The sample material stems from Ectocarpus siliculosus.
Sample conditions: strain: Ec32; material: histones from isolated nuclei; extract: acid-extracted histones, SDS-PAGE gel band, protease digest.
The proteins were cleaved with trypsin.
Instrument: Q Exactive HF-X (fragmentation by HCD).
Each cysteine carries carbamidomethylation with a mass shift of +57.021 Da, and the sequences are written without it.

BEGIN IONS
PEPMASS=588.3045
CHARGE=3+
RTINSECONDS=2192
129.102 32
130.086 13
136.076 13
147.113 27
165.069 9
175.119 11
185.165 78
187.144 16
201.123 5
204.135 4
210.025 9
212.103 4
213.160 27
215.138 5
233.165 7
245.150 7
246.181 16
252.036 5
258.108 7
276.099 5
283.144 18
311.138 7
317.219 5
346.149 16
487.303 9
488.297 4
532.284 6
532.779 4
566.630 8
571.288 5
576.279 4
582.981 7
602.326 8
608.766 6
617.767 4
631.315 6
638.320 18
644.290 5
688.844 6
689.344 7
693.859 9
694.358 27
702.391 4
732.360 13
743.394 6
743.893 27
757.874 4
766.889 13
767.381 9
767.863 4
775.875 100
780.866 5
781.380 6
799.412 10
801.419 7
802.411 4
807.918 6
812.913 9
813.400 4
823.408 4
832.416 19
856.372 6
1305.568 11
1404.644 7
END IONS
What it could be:
1. VLSSTPDRPDYNTAVK - 99%
Bond coverage: 9 of 15 | Source protein: DUF1995 domain-containing protein (Esi_0088_0071, D7G8C6) | Residues: 287-302 | Taxon: Ectocarpus siliculosus | Measured neutral mass: 1761.892 Da
Peak annotations: [(129.102, "y1-H2O"), (130.086, "y1-NH3"), (136.076, "imm. Y"), (147.113, "y1"), (185.165, "a2"), (201.123, "y4-NH3 2+"), (213.160, "b2"), (246.181, "y2"), (317.219, "y3"), (532.284, "y9 2+"), (638.320, "y11 2+"), (688.844, "y12 2+"), (689.344, "y12 2+ isotope"), (732.360, "y13 2+"), (775.875, "y14 2+"), (823.408, "y15-H2O 2+"), (832.416, "y15 2+")]